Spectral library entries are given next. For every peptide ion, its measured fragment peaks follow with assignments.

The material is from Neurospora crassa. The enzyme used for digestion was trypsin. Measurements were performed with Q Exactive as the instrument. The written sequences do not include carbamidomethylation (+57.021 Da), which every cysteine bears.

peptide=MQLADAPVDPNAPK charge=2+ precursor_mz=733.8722
104.053	59	imm M
120.081	8	?
129.102	24	y1-H2O
130.086	8	y1-NH3
136.075	14	?
141.102	11	int AP-CO
147.113	19	y1
149.074	40	?
169.097	17	int AP
185.129	9	int LA
185.165	16	?
199.071	8	?
201.123	8	?
212.103	16	int PN
213.160	9	?
226.155	17	y2-H2O
240.134	13	?
243.080	22	b2-NH3
244.165	30	y2
260.106	91	b2
283.140	19	int PNA
298.138	9	?
300.155	8	int LAD
312.155	27	int PVD
312.191	11	?
315.202	9	y3
373.189	20	b3
415.128	12	?
416.129	12	?
443.261	21	?
509.270	8	y5-NH3
526.298	100	y5
594.287	17	int PVDPNA
641.326	9	y6
642.341	13	?
837.443	32	y8
908.482	17	y9
1023.508	12	y10
1094.556	12	y11
1207.610	8	?
Probability correct: 0.99

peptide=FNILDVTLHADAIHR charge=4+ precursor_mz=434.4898
110.071	31	imm H
120.081	100	imm F
129.102	11	?
136.076	12	?
147.113	7	?
159.092	10	?
175.119	20	y1
183.113	12	int VT-H2O
184.073	21	?
187.107	17	int DV-CO
187.144	13	?
199.181	10	?
200.139	14	?
201.124	8	int VT
209.103	4	int HA
215.103	5	int DV
217.098	13	?
229.118	4	int LD
234.145	5	?
245.091	10	b2-NH3
251.149	13	int LH
262.118	21	b2
298.141	6	int DVT-H2O
312.177	8	y2
316.149	6	int DVT
322.186	5	int LHA
330.181	7	?
410.214	30	y7²⁺
411.223	5	?
467.255	4	?
484.287	14	?
496.300	14	y4
517.279	10	y9²⁺
584.284	8	?
597.370	8	?
611.327	10	y5
624.326	7	y11²⁺
682.362	27	y6
819.420	20	y7
932.489	5	?
Probability correct: 0.99